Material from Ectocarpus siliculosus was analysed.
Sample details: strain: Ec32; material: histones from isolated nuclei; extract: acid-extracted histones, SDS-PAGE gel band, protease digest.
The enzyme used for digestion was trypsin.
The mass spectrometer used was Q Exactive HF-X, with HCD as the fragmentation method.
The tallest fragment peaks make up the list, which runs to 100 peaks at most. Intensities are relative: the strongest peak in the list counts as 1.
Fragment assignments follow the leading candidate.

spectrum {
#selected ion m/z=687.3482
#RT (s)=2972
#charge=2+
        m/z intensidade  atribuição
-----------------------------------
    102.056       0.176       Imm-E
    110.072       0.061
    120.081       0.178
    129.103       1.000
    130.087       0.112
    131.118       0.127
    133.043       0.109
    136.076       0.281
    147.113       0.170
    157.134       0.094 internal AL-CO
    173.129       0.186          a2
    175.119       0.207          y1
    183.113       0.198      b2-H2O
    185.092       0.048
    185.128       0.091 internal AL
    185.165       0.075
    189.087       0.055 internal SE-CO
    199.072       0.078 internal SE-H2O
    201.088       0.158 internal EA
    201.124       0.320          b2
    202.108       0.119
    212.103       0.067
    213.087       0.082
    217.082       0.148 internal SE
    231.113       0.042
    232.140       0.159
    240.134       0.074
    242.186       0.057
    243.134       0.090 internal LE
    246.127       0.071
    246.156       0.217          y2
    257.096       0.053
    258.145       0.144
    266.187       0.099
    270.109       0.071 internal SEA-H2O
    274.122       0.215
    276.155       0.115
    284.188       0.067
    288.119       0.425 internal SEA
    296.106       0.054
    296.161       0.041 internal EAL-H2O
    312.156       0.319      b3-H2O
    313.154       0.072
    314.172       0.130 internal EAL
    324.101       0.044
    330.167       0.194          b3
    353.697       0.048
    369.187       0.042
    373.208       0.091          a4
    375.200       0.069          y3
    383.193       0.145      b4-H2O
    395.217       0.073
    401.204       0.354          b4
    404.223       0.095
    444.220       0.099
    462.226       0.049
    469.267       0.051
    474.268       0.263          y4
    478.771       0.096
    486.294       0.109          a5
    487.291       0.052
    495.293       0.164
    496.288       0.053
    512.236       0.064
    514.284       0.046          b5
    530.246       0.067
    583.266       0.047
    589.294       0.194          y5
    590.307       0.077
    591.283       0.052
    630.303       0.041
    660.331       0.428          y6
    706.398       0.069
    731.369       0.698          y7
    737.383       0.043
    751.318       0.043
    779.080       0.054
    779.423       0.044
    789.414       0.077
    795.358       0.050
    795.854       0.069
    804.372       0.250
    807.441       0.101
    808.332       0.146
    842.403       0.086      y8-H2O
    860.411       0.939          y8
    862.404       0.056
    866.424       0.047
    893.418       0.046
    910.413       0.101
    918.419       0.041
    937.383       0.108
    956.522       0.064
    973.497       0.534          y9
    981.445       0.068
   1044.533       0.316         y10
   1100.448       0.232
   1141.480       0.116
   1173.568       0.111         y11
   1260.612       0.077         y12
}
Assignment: LSEALEAADVEAR [99%]
Modifications: none | Mass error: -1.1 ppm | Intensity explained: 53% | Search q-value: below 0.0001 | From protein: CbbX protein (cbbX, D8LPQ0) | Residues: 72-84 | Species: Ectocarpus siliculosus | Neutral mass: 1372.682 Da